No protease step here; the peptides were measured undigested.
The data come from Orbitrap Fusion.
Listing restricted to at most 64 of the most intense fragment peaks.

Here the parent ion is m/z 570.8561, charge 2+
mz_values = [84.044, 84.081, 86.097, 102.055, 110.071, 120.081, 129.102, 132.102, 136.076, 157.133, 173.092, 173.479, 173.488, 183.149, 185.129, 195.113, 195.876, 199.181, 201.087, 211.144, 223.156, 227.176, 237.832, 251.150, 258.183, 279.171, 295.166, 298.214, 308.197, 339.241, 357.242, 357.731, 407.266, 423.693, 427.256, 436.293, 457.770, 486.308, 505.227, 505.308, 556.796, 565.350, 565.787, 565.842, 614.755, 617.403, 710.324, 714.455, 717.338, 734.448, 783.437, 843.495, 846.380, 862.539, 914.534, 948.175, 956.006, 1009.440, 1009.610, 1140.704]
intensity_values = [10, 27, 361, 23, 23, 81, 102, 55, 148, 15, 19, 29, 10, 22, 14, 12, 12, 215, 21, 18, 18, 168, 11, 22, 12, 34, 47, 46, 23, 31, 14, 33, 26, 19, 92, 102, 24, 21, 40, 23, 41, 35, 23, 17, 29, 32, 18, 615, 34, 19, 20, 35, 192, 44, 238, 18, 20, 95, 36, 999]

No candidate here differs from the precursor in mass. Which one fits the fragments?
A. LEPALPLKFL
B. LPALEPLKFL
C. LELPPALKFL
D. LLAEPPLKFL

D, peptide LLAEPPLKFL.

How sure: very high
Ion assignments: 132.10 -> y1, 279.17 -> y2, 407.27 -> y3, 617.40 -> y5, 714.46 -> y6, 357.73 -> y6 2+, 843.50 -> y7, 914.53 -> y8, 457.77 -> y8 2+, 227.18 -> b2, 298.21 -> b3, 427.26 -> b4, 734.45 -> b7, 862.54 -> b8, 1009.61 -> b9, 505.31 -> b9 2+, 199.18 -> a2, 1140.70 -> p, 157.13 -> int LA-CO, 173.09 -> int AE-CO, 183.15 -> int PL-CO, 185.13 -> int LA, 195.11 -> int PP, 201.09 -> int AE, 211.14 -> int PL, 308.20 -> int PPL, 339.24 -> int PLK, 436.29 -> int PPLK, 486.31 -> int PLKF, 84.04 -> imm(E-H2O), 84.08 -> imm(K-NH3), 86.10 -> imm(L/I), 102.06 -> imm(E), 120.08 -> imm(F)